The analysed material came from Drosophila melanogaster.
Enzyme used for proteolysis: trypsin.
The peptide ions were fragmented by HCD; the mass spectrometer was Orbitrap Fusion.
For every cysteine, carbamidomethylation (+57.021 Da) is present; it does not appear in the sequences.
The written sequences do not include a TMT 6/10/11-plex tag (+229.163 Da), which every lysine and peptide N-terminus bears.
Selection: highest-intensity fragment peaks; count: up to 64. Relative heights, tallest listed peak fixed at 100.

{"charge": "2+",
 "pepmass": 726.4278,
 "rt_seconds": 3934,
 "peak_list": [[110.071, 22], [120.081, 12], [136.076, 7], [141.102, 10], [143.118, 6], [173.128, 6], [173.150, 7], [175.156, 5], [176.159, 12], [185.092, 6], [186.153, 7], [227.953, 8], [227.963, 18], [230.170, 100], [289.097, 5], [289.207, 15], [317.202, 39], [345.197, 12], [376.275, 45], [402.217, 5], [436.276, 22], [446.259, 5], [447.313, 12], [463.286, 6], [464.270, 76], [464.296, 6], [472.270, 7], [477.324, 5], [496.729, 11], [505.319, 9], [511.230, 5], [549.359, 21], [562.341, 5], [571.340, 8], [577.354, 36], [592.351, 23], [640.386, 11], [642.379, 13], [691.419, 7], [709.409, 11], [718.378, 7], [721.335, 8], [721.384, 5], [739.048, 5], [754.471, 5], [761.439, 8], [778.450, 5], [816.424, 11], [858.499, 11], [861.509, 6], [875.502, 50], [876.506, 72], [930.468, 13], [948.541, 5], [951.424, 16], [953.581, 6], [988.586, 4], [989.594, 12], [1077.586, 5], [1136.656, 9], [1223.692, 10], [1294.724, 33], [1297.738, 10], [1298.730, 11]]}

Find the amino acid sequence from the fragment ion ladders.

The precursor's neutral mass is 1450.841 Da, given m/z 726.4278 and charge 2+.

y ladder, starting at 19.018 for water plus a proton, read from the C-terminus:
y1 376.275: +357.257 = K(+229.16)
y2 505.319: +129.044 = E
y3 592.351: +87.032 = S
y4 691.419: +99.068 = V
y5 778.450: +87.031 = S
y6 875.502: +97.052 = P
y7 988.586: +113.084 = L/I
From the final y ion to the whole peptide (MH+): 463.26 = a gap that fits A + Y, or F + S, or H + P, after taking off the terminal +229.16 (order open)

b ladder (N-terminus first), start = proton (1.007):
b1 317.202: +316.195 = S with the terminal +229.16
b2 464.270: +147.068 = F
b3 577.354: +113.084 = L/I
b5 761.439: +184.085 = a gap that fits P + S (order open)

Peptide match SFLPSVSEK; calc. mass 1450.844 Da. The mass differences alone cannot distinguish L from I.

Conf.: 99%
Ion assignments:
imm(F) 120.08
intact tag 230.17
a1 289.21
b1 317.20
y1 376.28
a2 436.28
b2-18 446.26
b2 464.27
y2 505.32
a3 549.36
b3 577.35
y3 592.35
y4 691.42
b5 761.44
y5 778.45
y6 875.50
y7 988.59